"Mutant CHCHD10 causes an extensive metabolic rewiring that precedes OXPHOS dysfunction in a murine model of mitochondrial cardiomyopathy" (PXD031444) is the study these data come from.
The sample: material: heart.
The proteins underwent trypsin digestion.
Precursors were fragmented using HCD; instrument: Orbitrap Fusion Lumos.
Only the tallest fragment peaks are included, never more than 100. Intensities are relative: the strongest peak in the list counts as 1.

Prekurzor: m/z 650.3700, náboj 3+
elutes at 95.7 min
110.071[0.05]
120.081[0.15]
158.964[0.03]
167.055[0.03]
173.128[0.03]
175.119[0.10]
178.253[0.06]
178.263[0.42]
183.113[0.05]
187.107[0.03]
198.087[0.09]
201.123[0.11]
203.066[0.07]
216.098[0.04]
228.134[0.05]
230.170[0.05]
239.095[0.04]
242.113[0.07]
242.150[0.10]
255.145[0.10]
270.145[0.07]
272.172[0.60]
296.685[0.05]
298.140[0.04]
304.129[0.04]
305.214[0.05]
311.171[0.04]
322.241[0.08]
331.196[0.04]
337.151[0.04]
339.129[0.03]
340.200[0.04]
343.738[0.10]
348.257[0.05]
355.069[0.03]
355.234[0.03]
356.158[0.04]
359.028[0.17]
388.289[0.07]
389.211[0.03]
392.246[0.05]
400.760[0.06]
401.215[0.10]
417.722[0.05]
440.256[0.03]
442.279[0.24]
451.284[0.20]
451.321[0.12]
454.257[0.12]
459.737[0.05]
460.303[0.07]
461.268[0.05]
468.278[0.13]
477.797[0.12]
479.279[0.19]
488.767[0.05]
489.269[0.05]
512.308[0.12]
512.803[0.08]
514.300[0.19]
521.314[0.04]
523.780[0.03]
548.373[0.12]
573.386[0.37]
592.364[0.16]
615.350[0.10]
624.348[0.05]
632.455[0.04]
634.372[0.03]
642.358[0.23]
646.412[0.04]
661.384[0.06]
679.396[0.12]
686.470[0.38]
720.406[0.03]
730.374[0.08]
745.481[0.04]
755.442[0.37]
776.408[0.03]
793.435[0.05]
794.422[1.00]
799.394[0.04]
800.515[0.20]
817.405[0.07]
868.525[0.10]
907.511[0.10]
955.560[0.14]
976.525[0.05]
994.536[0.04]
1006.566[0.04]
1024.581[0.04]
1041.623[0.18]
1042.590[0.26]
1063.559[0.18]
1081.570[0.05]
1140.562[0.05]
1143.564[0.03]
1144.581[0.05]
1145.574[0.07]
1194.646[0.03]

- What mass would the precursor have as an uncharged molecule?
  It comes to 1948.088 Da, via (m/z − 1.00728) × 3.

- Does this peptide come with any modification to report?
  Yes. To be listed: a TMTpro tag on the N-terminus.

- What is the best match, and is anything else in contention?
  [TMTpro]-SSLSDISSLLQIEPR (secure)

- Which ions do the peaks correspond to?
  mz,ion
794.422,b5
272.172,y2
755.442,y6
1042.590,y9
642.358,y5
451.284,a2
479.279,b2
514.300,y4
1063.559,b8-H2O
592.364,b3
955.560,y8
679.396,b4
201.123,internal SL
242.150,internal LQ
175.119,y1
255.145,y2-NH3
868.525,y7
401.215,y3
907.511,b6
203.066,internal SD
661.384,b4-H2O
392.246,b1
624.348,y5-H2O
305.214,whole tag
461.268,b2-H2O
183.113,internal SL-H2O
976.525,b7-H2O
1081.570,b8
1024.581,y9-H2O
994.536,b7
173.128,internal SL-CO
355.234,internal LLQ
1194.646,b9
776.408,b5-H2O